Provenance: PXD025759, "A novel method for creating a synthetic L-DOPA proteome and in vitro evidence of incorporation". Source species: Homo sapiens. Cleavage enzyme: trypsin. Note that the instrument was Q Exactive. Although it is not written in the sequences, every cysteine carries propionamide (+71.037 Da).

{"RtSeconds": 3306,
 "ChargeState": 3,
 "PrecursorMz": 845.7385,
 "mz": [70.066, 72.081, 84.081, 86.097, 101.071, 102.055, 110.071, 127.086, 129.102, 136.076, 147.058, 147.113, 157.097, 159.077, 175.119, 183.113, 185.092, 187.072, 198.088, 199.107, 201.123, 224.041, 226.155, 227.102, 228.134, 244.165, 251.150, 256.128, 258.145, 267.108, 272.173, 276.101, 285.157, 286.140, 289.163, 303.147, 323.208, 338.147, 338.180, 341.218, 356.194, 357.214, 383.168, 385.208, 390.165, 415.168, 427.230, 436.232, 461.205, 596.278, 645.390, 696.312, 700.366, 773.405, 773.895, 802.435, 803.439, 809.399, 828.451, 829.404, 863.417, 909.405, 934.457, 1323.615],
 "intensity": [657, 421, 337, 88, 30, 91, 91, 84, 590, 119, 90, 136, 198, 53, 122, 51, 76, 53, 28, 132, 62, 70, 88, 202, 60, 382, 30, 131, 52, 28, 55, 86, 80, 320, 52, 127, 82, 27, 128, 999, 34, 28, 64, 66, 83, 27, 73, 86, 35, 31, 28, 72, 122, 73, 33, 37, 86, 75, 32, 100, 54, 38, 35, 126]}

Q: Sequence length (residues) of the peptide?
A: A total of 23 residues.

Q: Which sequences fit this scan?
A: VGEVCHITCKPEYAYGSAGSPPK
Posterior probability: 0.99

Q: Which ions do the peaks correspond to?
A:
341.218: y3
70.066: immonium P
129.102: a2
72.081: immonium V
244.165: y2
84.081: immonium K-NH3
286.140: b3
227.102: internal-PE
157.097: b2
147.113: y1
199.107: internal-PE-CO
303.147: internal-CK
1323.615: y13
700.366: y8
136.076: immonium Y
102.055: immonium E
110.071: immonium H
226.155: y2-H2O
86.097: immonium L/I
276.101: internal-TC
390.165: internal-PEY
323.208: y3-H2O
185.092: internal-SP
809.399: b7
696.312: b6
385.208: b4
863.417: y9
159.077: internal-SA
187.072: internal-GE
258.145: a3
934.457: y10
461.205: internal-PEYA
251.150: internal-HI
357.214: a4

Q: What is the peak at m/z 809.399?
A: m/z 809.399 = b7; the first 7 residues (VGEVCHI), charge 1+.

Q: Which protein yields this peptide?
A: Peptidyl-prolyl cis-trans isomerase FKBP4 (FKBP4, Q02790), residues 99 to 121.

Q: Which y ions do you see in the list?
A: y1, y2, y3, y8, y9, y10 and y13.

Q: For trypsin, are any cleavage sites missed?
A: No.